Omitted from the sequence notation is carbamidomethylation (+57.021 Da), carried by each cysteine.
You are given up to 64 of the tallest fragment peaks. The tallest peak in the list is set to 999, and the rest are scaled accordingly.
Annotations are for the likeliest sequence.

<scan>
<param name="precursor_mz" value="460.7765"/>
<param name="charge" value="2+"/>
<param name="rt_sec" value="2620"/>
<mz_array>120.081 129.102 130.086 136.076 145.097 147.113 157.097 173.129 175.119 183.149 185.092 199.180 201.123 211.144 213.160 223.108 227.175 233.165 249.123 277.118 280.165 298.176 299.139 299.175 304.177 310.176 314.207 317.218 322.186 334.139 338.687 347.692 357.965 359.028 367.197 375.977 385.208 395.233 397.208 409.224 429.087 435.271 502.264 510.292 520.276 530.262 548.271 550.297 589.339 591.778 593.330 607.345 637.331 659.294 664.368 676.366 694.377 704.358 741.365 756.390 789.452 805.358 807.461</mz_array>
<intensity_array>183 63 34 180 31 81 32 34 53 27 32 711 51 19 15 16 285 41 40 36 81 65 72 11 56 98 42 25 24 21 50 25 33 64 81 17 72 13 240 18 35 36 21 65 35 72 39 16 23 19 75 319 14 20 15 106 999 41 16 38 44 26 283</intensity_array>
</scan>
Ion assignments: y1-H2O (129.102); y1-NH3 (130.086); imm(Y) (136.076); y1 (147.113); internal SP-CO (157.097); internal LS-CO (173.129); internal PL-CO (183.149); internal SP (185.092); a2 (199.180); internal LS (201.123); internal PL (211.144); b2 (227.175); internal LSP-H2O (280.165); internal LSP (298.176); y5(2+) (304.177); y2 (310.176); b3 (314.207); y6-H2O(2+) (338.687); y6(2+) (347.692); internal SPLS (385.208); y7-H2O(2+) (395.233); y3 (397.208); y4 (510.292); y5-H2O (589.339); y5 (607.345); y6-H2O (676.366); y6 (694.377); y7-H2O (789.452); y7 (807.461)
ID: ILSPLSYK (99%)
Chemical formula: C44H73N9O12 | Monoisotopic mass: 919.5379 Da | Precursor error: +0.6 ppm | Bond coverage: 7 of 7 | Species: Homo sapiens | Residues whose order the peaks leave open: none

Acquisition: Sample from Homo sapiens. Frag. method: HCD.